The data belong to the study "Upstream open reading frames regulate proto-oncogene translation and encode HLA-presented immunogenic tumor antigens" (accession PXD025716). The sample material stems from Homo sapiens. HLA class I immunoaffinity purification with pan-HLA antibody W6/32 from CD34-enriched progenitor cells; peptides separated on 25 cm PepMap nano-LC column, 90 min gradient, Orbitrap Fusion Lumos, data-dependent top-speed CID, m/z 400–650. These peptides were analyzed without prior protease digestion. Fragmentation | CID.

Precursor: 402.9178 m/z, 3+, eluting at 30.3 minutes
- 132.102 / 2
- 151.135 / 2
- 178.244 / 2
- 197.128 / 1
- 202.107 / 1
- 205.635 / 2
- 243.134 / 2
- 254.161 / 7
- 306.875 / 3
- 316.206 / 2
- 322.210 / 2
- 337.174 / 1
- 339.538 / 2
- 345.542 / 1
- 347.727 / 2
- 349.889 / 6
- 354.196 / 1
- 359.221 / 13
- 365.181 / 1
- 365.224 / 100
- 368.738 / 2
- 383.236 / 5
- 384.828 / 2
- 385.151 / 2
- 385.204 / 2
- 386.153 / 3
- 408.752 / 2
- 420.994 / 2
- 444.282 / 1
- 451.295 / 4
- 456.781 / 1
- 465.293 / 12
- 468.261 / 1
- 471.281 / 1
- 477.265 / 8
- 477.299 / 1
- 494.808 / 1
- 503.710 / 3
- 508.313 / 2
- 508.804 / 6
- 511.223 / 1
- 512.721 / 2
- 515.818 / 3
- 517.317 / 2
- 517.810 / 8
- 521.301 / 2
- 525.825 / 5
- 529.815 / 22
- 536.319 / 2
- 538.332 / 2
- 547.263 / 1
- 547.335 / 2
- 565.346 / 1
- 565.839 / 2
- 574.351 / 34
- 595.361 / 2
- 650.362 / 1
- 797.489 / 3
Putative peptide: RPRGLRPLEL (0.99)
Chemical formula: C53H95N19O13
Monoisotopic mass: 1205.7357 Da
Intensity explained: 21%
Bonds covered: 5 of 9
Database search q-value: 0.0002
Measured neutral mass: 1205.732 Da
Order not fixed by the main ion series: G4-R6, P7-E9
Marked peaks: y1 +L (132.10); y4 +PLE (471.28); y7 +GLR (797.49); y8^2 +R (477.30); y9^2 +P (525.83); b2 +RP (254.16); b3^2 +R (205.64); b6^2 +GLR (368.74); b9^2 +PLE (538.33); y2-H2O (243.13); y9-NH3^2 (517.32); b7-NH3^2 (408.75); b8-NH3^2 (465.29); b9-NH3^2 (529.82)